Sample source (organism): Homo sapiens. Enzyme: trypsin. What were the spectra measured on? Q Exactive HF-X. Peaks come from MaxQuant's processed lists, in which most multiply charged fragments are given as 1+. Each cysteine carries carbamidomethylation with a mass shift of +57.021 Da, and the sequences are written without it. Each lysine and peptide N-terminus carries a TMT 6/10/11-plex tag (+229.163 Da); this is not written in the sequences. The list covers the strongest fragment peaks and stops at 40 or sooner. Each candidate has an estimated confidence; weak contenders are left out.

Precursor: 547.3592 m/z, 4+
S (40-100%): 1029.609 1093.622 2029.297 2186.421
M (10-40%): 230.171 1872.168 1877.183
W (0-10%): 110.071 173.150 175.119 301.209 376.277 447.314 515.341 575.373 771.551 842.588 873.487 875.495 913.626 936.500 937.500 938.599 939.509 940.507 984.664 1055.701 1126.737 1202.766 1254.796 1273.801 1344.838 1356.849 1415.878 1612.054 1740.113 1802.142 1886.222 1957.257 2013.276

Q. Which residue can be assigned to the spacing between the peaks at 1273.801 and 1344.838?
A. The separation is 71.037, consistent with alanine (A) at residue mass 71.037.

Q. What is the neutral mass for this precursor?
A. Using (m/z − 1.00728) × 4, the mass is 2185.408 Da.

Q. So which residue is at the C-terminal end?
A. Lysine, K.

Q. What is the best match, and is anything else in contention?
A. ALKAAAAAQKQAK (0.99)

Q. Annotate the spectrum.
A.
- 230.171: intact tag
- 301.209: b1+
- 376.277: y1+
- 447.314: y2+
- 575.373: y3+
- 771.551: b3+
- 842.588: b4+
- 913.626: b5+
- 984.664: b6+
- 1055.701: b7+
- 1126.737: b8+
- 1202.766: y7+
- 1254.796: b9+
- 1273.801: y8+
- 1344.838: y9+
- 1415.878: y10+
- 1612.054: b10+
- 1740.113: b11+
- 1886.222: y12+
- 2186.421: p+

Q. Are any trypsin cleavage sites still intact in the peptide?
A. Missed sites: 2, after K3 and K10.

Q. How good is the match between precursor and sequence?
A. The theoretical value, m/z 547.3593, yields a relative error of -0.2 ppm.